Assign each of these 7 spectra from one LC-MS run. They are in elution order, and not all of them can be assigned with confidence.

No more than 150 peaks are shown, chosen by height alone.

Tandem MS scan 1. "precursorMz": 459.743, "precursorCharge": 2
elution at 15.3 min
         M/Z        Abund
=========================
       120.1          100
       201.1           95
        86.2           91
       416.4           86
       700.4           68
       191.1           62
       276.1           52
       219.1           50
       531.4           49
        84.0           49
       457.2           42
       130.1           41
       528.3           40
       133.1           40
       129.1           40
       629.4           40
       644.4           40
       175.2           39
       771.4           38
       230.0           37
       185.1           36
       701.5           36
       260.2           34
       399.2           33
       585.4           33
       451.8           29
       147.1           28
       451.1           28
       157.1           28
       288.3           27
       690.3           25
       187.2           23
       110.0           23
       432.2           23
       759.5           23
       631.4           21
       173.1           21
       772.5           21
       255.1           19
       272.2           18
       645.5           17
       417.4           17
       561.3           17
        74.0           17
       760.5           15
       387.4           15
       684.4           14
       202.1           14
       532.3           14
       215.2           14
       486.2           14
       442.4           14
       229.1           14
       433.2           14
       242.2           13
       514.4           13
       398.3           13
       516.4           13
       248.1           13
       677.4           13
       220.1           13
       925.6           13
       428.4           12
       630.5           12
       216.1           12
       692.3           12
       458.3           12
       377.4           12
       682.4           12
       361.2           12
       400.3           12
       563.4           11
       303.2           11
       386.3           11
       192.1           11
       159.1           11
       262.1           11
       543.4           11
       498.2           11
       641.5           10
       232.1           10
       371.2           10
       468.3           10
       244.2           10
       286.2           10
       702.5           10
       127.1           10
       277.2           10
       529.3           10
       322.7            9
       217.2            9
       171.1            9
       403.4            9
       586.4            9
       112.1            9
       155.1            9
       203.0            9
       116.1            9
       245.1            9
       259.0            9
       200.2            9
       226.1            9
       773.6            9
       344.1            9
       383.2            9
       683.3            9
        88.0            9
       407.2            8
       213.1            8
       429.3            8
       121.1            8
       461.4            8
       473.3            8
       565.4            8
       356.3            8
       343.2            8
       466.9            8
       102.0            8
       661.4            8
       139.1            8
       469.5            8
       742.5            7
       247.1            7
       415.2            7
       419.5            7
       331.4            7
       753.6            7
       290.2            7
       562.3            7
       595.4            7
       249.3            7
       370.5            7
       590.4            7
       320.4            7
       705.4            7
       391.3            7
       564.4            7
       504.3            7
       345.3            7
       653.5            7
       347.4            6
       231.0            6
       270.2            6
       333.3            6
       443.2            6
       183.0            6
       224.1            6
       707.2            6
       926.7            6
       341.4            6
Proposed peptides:
  FAATAGQPR 0.99
Modified residues: none | Theoretical neutral mass: 917.4719 Da | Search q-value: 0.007 | Order not shown by the fragments: Q7-P8
Marked peaks: y(1)-H2O (157.1) | y(1) (175.2) | a(2) (191.1) | b(2)-H2O (201.1) | b(2) (219.1) | y(2) or b(3)-H2O (272.2) | b(3) (290.2) | y(3)-NH3 (383.2) | b(4) (391.3) | y(3) (400.3) | y(4) (457.2) | y(4)+i (458.3) | y(5) (528.3) | y(5)+i (529.3) | y(6) (629.4) | y(6)+i (630.5) | y(7)-H2O (682.4) | y(7) (700.4) | y(7)+i (701.5) | y(8) (771.4) | y(8)+i (772.5)

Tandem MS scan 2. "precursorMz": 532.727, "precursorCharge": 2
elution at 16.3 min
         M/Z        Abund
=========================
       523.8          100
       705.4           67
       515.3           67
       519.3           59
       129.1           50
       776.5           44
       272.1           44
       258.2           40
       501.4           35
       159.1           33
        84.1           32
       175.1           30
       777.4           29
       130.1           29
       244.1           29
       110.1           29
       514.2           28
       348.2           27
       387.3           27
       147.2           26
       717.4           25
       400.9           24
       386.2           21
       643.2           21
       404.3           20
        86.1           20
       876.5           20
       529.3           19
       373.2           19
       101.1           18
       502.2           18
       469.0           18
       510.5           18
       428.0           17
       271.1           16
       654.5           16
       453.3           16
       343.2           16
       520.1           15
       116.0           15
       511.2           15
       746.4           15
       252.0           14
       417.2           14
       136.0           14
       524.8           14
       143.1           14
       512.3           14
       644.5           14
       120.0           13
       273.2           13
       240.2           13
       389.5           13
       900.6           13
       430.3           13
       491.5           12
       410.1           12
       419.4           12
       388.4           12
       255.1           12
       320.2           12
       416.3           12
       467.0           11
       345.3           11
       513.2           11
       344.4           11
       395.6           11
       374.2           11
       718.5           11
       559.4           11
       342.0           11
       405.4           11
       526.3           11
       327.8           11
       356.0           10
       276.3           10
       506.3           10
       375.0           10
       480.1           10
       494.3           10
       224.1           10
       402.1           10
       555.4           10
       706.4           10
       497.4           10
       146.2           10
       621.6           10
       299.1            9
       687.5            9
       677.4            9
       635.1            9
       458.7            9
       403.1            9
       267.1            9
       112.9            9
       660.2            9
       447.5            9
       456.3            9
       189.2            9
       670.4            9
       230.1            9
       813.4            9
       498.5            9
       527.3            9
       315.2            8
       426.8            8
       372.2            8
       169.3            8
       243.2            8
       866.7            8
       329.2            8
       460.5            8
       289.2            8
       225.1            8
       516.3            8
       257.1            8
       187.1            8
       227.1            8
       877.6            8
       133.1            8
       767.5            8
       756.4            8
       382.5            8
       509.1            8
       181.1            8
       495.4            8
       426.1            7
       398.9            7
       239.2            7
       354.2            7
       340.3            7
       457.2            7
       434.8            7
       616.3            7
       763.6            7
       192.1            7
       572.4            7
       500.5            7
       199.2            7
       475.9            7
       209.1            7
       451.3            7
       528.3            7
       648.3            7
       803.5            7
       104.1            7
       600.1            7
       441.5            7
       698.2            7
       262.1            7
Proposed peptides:
  QC[Carbamidomethyl]AWDQEK 0.99
Modified residues: carbamidomethylation on C2 | Theoretical neutral mass: 1063.4393 Da | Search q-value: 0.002 | Order not shown by the fragments: Q1-C2
Marked peaks: a(1) (101.1) | y(1)-H2O (129.1) | y(1) (147.2) | W immonium (159.1) | y(2)-H2O (258.2) | b(2)-H2O (271.1) | b(2)-NH3 (272.1) | y(2) (276.3) | b(2) (289.2) | b(3)-NH3 (343.2) | y(3)-H2O (386.2) | y(3)-NH3 (387.3) | y(3) (404.3) | y(4) (519.3) | y(4)+i (520.1) | p-H2O^2 (523.8) | y(5) (705.4) | y(5)+i (706.4) | y(6) (776.5)

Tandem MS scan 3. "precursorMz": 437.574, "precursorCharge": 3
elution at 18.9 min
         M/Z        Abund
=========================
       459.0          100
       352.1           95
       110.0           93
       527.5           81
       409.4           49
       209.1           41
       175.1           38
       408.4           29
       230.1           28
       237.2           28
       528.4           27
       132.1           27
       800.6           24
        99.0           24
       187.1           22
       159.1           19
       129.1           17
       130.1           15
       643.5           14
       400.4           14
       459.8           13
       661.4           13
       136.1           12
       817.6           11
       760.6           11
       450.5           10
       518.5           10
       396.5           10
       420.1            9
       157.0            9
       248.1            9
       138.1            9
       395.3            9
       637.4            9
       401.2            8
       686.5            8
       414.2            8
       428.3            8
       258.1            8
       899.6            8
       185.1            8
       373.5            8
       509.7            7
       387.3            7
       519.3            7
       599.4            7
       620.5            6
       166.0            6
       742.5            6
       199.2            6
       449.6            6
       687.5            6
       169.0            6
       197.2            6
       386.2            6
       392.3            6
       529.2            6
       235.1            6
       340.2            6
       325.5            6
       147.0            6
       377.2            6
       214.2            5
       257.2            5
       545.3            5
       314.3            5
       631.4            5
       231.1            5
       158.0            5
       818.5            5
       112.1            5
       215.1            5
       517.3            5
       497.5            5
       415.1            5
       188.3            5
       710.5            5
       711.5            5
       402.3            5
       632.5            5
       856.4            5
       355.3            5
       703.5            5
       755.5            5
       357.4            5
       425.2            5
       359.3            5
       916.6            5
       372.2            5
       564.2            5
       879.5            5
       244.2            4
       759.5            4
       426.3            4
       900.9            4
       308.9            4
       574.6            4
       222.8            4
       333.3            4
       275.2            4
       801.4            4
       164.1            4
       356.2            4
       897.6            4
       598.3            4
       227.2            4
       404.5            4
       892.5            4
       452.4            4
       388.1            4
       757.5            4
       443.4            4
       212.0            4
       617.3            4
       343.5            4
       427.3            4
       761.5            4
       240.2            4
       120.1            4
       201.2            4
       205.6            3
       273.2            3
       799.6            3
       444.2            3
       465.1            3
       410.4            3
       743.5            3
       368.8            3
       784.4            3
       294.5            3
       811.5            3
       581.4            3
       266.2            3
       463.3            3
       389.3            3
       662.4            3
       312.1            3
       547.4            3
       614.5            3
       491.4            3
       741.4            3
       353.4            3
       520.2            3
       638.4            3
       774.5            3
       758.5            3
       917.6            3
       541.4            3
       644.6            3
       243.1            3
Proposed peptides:
  AWHVNSATLRR 0.99
Modified residues: none | Theoretical neutral mass: 1309.7004 Da | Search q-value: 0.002 | Order not shown by the fragments: S6-A7, T8-R10
Marked peaks: H immonium (110.0) | y(1)-H2O (157.0) | W immonium (159.1) | y(1) (175.1) | a(2) (230.1) | b(2) (258.1) | y(6)^2 or y(9)^3 (352.1) | b(3) (395.3) | y(7)-H2O^2 (400.4) | y(7)^2 (409.4) | y(10)^3 (414.2) | y(8)^2 (459.0) | y(9)-H2O^2 (518.5) | y(9)^2 (527.5) | y(4) (545.3) | y(6) (703.5) | y(7) (817.6) | y(7)+i (818.5) | y(8) (916.6) | y(8)+i (917.6)

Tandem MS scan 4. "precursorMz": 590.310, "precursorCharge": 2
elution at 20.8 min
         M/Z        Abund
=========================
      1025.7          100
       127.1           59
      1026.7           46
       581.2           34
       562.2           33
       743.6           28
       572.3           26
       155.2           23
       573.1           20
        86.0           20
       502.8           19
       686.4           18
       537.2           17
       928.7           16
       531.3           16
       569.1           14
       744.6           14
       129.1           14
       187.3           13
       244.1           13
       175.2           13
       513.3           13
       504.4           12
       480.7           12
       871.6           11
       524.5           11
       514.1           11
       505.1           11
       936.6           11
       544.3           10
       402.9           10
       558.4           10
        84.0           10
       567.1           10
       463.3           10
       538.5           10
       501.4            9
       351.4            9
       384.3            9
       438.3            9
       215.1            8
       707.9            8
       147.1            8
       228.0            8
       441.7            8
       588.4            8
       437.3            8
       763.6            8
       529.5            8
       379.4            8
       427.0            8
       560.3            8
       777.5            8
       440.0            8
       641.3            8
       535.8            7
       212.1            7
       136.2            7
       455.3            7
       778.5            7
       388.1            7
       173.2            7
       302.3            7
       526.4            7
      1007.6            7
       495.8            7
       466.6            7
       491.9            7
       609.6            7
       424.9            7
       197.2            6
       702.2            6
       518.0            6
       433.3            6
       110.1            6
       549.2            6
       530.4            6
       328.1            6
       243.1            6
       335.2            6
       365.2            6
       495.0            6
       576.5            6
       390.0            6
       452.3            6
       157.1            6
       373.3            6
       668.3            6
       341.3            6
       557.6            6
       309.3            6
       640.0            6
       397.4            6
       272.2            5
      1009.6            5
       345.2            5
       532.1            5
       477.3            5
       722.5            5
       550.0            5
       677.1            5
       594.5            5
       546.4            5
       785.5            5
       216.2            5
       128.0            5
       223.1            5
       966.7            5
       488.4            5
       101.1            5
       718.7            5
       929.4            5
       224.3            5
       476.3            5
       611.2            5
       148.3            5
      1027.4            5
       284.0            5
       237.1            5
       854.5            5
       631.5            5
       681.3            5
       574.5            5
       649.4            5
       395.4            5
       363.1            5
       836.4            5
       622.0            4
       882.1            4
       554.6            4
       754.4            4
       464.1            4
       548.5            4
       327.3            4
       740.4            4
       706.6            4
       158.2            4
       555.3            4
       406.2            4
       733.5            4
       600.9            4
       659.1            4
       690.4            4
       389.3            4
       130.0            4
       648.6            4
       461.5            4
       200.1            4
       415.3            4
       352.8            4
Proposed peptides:
  GPPGQGPEATLR 0.90
Modified residues: none | Theoretical neutral mass: 1178.6044 Da | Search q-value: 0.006 | Order not shown by the fragments: P7-L11
Marked peaks: L/I immonium (86.0) | a(2) (127.1) | b(2) (155.2) | y(1) (175.2) | b(4) (309.3) | b(5) (437.3) | b(6)-H2O (476.3) | y(11)^2 (562.2) | p-H2O^2 (581.2) | y(6) (686.4) | y(7) (743.6) | y(7)+i (744.6) | y(8) (871.6) | y(9) (928.7) | y(10) (1025.7) | y(10)+i (1026.7)

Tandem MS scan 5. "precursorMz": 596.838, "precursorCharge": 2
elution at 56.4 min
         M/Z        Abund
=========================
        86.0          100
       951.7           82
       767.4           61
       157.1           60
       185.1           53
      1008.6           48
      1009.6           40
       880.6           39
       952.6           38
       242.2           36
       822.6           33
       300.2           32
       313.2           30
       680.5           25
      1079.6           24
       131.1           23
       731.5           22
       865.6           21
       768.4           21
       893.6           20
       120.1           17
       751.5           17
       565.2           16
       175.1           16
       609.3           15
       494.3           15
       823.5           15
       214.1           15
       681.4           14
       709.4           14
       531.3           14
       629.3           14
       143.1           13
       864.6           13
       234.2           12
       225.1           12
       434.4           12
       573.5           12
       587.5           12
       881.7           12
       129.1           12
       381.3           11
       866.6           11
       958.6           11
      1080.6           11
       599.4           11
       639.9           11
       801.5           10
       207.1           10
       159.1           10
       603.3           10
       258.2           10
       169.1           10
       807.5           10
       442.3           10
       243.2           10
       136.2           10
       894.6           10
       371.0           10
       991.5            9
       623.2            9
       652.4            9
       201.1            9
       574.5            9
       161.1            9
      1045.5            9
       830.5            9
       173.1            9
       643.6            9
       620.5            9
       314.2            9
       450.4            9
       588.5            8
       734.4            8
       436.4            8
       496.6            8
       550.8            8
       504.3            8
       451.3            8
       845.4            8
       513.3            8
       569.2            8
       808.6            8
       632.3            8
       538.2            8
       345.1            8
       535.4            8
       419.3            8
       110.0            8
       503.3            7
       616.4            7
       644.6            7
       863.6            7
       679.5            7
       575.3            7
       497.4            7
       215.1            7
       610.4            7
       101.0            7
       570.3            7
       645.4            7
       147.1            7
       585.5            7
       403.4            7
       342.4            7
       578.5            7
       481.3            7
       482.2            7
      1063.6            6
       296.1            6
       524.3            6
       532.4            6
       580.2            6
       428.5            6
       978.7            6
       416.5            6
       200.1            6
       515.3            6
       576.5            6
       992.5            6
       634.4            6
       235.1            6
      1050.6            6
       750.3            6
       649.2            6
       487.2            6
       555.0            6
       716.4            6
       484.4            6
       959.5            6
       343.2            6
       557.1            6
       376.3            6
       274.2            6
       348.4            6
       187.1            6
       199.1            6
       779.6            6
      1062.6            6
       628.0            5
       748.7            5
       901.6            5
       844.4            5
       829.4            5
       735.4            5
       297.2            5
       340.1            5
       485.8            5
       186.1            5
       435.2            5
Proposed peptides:
  LQALSAASYIR 0.99
Modified residues: none | Theoretical neutral mass: 1191.6612 Da | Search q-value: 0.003 | Order not shown by the fragments: Y9-I10
Marked peaks: Y immonium (136.2) | y(1)-H2O (157.1) | y(1) (175.1) | a(2) (214.1) | b(2)-NH3 (225.1) | b(2) (242.2) | b(3)-NH3 (296.1) | b(3) (313.2) | y(3) (451.3) | b(5) (513.3) | y(4) (538.2) | y(5) (609.3) | y(5)+i (610.4) | y(6) (680.5) | y(6)+i (681.4) | y(7) (767.4) | y(7)+i (768.4) | y(8) (880.6) | y(8)+i (881.7) | y(9) (951.7) | y(9)+i (952.6) | y(10)-NH3 (1062.6) | y(10) (1079.6) | y(10)+i (1080.6)

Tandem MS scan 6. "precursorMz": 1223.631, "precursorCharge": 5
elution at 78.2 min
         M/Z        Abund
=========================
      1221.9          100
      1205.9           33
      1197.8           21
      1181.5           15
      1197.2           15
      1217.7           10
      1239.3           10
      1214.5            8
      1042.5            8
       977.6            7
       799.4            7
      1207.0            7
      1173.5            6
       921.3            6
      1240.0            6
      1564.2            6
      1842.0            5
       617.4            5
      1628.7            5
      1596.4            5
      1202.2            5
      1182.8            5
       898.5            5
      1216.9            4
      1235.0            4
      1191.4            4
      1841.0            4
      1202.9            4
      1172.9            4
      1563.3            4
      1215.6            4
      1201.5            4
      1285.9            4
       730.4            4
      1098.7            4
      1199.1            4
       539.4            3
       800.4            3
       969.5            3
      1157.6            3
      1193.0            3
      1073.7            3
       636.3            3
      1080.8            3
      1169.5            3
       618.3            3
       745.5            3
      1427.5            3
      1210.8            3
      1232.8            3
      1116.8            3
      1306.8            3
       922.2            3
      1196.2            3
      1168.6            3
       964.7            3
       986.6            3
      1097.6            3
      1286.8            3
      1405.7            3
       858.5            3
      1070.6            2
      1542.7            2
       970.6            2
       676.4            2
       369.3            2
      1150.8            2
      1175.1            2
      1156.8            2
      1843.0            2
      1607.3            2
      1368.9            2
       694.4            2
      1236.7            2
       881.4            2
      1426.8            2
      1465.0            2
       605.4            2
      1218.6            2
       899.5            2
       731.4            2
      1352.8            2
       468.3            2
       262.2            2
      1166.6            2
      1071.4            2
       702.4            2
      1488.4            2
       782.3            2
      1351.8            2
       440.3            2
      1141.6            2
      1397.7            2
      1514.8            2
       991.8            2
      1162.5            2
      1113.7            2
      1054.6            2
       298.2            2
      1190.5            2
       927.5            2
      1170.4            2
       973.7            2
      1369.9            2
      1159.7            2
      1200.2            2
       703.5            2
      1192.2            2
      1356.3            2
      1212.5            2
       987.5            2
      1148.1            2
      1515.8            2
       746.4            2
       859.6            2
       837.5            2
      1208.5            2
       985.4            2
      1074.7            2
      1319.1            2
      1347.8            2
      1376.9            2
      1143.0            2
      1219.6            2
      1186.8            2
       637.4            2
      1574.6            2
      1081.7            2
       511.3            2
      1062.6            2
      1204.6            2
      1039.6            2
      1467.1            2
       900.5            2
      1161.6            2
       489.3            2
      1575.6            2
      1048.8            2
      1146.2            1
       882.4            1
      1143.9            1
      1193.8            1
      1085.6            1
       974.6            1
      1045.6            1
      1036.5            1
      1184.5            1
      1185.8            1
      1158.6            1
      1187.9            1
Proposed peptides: unknown

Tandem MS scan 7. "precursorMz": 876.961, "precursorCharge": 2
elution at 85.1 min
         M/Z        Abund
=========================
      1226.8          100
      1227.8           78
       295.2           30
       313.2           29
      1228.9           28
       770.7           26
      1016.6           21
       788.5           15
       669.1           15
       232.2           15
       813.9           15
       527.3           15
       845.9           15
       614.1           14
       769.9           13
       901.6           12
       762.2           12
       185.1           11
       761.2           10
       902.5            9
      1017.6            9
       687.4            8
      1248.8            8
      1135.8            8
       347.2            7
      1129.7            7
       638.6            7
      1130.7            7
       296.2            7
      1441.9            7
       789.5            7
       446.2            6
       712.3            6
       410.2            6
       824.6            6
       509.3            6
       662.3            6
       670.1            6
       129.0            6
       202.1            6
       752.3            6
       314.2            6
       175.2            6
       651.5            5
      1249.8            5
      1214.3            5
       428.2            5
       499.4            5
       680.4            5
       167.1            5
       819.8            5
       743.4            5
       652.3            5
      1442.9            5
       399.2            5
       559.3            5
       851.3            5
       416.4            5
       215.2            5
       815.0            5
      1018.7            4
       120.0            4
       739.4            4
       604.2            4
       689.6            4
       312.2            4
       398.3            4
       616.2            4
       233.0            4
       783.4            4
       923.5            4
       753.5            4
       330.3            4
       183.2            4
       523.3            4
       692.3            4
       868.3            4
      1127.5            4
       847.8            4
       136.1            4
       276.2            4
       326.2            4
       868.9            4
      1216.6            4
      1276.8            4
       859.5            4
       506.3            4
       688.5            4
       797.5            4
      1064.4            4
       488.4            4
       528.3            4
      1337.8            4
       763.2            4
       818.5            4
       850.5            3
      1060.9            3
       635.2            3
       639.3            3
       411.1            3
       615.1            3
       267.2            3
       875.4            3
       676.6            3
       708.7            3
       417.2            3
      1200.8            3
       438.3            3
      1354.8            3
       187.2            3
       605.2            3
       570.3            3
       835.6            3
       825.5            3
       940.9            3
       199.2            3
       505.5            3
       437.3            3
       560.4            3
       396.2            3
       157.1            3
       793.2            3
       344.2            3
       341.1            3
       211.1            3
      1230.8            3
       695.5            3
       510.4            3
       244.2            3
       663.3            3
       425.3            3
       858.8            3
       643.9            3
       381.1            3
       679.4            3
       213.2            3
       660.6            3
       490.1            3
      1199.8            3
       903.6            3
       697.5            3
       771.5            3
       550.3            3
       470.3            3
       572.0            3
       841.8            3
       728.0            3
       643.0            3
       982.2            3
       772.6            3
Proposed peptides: unassigned

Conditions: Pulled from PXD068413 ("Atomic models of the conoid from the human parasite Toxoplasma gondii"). The sample under study is from Toxoplasma gondii. The digest was prepared with trypsin. Data were collected on Orbitrap Eclipse. Fragment masses are of low resolution, good to about 0.5 m/z.